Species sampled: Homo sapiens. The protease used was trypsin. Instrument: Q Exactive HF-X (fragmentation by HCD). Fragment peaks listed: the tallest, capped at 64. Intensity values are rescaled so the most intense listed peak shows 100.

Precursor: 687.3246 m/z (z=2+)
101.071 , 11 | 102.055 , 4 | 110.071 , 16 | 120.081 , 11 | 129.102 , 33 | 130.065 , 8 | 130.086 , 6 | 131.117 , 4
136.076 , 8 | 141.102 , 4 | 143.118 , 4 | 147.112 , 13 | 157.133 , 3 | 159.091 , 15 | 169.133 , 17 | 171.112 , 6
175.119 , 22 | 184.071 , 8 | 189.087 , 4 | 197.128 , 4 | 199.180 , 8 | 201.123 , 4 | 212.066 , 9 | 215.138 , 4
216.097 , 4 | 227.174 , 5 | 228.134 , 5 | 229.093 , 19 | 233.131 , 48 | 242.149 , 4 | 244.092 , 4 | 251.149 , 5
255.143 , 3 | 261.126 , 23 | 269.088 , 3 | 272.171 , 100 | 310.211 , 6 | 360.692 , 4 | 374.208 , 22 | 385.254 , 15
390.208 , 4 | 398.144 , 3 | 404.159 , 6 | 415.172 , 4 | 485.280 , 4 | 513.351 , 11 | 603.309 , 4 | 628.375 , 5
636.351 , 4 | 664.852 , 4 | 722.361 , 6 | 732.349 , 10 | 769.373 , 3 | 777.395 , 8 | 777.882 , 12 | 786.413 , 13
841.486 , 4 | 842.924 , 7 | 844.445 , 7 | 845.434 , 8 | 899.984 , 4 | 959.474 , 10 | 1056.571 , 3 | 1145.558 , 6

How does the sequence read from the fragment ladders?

Converting the precursor at m/z 687.3246 (2+) to neutral mass gives 1372.635 Da.

y-ion series, C-terminus onward, starting at 19.018 (water plus a proton):
y1 147.112: +128.094 = K
y(n) 603.309: +456.197 = a gap (residues unknown)
y(n) 732.349: +129.040 = E
y(n) 845.434: +113.085 = L/I
y(n) 959.474: +114.040 = N
y(n) 1145.558: +186.084 = W
MH+ exceeds the last y ion by 228.08, corresponding to a gap (could be M + P, or N + N, in either order)

b series, read from the N-terminus, beginning at a proton (1.007):
b2 229.093: +228.086 = a gap (could be M + P, or N + N, in either order)
b3 415.172: +186.079 = W

These steps get as far as <gap 228.086>WNLE<gap 456.197>K, leaving the gaps open. Read L as L or I.

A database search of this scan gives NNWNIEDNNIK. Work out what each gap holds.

- NN: calculated 228.086, observed 228.086
- DNNI: calculated 456.197, observed 456.197
Calculated mass 1372.637 Da; observed 1372.635 Da.

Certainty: 99%
Ions assigned: E immonium at 102.055 | y_1-H2O+ at 129.102 | y_1-NH3+ at 130.086 | y_1+ at 147.112 | W immonium at 159.091 | b_2-NH3+ at 212.066 | b_2+ at 229.093 | b_3-NH3+ at 398.144 | b_3+ at 415.172 | y_5+ at 603.309 | y_6+ at 732.349 | y_7+ at 845.434 | y_8+ at 959.474 | y_9+ at 1145.558
Probable second peptide in the scan: M[+15.9949]ILIQDGSQNTNVDKPLR/3 at m/z 686.69, with y_1+ at 175.119 | b_2+ at 261.126 | b_3+ at 374.208 | y_3+ at 385.254 | y_4+ at 513.351 | y_5+ at 628.375 | y_7+ at 841.486 | y_9+ at 1056.571